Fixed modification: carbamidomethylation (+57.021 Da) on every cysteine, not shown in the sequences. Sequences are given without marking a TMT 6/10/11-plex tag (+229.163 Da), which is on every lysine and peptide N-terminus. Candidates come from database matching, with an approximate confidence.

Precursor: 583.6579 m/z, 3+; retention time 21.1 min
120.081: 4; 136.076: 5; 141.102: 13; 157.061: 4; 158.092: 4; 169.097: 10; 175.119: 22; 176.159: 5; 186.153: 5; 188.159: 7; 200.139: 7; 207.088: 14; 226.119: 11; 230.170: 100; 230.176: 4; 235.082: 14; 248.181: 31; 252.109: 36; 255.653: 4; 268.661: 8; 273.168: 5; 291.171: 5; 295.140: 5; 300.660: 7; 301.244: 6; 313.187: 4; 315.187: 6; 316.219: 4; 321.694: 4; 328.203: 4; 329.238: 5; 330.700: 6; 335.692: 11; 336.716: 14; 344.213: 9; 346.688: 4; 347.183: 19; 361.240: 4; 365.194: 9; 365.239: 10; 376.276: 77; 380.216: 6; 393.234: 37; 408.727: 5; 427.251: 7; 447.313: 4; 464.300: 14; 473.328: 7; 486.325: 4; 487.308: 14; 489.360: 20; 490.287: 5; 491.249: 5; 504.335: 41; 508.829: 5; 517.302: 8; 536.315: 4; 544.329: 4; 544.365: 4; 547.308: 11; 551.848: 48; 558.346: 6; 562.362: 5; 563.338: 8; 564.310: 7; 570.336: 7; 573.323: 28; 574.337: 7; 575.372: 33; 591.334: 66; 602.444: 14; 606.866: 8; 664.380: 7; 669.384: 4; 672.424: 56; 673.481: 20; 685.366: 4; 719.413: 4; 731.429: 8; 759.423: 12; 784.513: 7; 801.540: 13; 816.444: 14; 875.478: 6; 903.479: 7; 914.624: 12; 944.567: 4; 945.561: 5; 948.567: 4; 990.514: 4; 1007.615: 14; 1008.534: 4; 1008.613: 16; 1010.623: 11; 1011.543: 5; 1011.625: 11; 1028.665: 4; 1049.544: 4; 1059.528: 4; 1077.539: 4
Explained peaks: 376.28 -> y1 +K; 504.34 -> y2 +Q; 575.37 -> y3 +A; 672.42 -> y4 +P; 336.72 -> y4++; 393.23 -> b1 +Y; 490.29 -> b2 +P; 591.33 -> b3 +T; 759.42 -> b5 +PA; 816.44 -> b6 +G; 903.48 -> b7 +S; 990.51 -> b8 +S; 1077.54 -> b9 +S; 486.33 -> y2-H2O; 487.31 -> y2-NH3; 558.35 -> y3-NH3; 328.20 -> y4-NH3++; 573.32 -> b3-H2O; 1059.53 -> b9-H2O; 365.24 -> a1; 563.34 -> a3; 731.43 -> a5; 875.48 -> a7; 1049.54 -> a9; 226.12 -> PAG internal; 136.08 -> immonium Y; 230.17 -> whole tag
Possible sequences:
1) YPTPAGSSSPAQK - 99%
Mods: only the fixed ones
Formula: C72[13C]8H127N17[15N]2O24
Monoisotopic mass: 1747.9510 Da
Matched intensity: 47%
Protein match: Poly (ADP-ribose) polymerase family, member 9 (Parp9, A0A8I6AD67)
Precursor neutral mass: 1747.952 Da

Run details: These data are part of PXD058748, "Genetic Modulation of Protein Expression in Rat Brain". The sample comes from Rattus norvegicus. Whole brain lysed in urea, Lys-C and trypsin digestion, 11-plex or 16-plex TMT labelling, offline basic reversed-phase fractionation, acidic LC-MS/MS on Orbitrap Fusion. Recorded for this sample: material: whole brain. Protein cleavage by trypsin. Fragmentation by HCD; spectra measured on Orbitrap Fusion.